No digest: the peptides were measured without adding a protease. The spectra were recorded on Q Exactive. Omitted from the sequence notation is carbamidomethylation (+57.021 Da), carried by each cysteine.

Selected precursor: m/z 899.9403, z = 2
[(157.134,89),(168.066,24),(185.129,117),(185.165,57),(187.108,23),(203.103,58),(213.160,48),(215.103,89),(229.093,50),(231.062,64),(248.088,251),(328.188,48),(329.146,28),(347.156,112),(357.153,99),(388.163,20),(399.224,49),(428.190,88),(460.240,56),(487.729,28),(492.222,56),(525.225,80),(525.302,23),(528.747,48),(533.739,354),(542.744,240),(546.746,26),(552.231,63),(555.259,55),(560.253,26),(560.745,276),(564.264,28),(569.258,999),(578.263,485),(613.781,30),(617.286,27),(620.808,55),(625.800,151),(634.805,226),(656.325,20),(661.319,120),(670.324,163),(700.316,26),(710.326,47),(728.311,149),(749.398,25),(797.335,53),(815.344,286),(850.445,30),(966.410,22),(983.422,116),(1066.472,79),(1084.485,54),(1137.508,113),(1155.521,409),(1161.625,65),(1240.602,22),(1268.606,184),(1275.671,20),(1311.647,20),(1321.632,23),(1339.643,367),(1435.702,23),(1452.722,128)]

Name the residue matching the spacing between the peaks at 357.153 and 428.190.
For a gap of 71.037, the match is alanine (A), with residue mass 71.037.

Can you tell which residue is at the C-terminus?
The residue is asparagine (N).

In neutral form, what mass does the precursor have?
Taking the proton mass 1.00728 off the m/z and then multiplying by 2 gives 1797.866 Da.

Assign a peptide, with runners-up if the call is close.
NNQAYHSPATALAIVDN
Certainty: 99%

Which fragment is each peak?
{"internal AL-CO": 157.134, "internal AL": 185.129, "internal IV-CO": 185.165, "internal VD-CO": 187.108, "internal IV": 213.160, "internal VD": 215.103, "b2": 229.093, "y2-NH3": 231.062, "y2": 248.088, "internal IVD": 328.188, "y3-H2O": 329.146, "y3": 347.156, "b3": 357.153, "internal YHS": 388.163, "internal AIVD": 399.224, "b4": 428.190, "y4": 460.240, "b9++": 492.222, "internal PATALA": 525.302, "b10-H2O++": 533.739, "b10++": 542.744, "b11-H2O++": 569.258, "b11++": 578.263, "b12-H2O++": 625.800, "b12++": 634.805, "b13-H2O++": 661.319, "b13++": 670.324, "a6": 700.316, "b6": 728.311, "b7-H2O": 797.335, "b7": 815.344, "b9-NH3": 966.410, "b10-H2O": 1066.472, "b10": 1084.485, "b11-H2O": 1137.508, "b11": 1155.521, "a12": 1240.602, "b12": 1268.606, "a13": 1311.647, "b13-H2O": 1321.632, "b13": 1339.643, "b14-NH3": 1435.702, "b14": 1452.722}

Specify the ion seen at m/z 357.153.
The signal at m/z 357.153 corresponds to b3, namely the first 3 residues (NNQ), charge 1+.

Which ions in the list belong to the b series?
b2, b3, b4, b6, b7, b9, b10, b11, b12, b13 and b14.

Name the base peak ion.
m/z 569.258, ion b11-H2O++, the first 11 residues (NNQAYHSPATA), charge 2+ after loss of water.